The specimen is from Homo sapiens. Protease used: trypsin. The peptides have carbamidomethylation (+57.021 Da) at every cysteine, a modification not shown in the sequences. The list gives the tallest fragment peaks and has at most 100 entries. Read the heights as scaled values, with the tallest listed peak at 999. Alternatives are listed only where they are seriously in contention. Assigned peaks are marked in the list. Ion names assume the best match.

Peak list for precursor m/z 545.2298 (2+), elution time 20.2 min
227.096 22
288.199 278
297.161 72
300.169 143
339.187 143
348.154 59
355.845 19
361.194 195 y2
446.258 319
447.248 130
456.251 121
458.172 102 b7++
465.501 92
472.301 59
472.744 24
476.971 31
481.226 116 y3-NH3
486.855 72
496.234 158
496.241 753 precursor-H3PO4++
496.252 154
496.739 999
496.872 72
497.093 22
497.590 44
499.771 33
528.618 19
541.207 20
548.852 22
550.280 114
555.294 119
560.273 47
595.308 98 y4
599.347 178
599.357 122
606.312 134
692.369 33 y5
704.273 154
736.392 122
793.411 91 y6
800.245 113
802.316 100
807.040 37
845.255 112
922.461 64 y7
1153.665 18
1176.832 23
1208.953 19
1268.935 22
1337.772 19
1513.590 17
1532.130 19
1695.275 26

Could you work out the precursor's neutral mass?
Computed: 1088.445 Da. Method: (m/z − 1.00728) × 2.

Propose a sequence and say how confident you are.
#1 S[Phospho]ETPPHWR, confident, 99%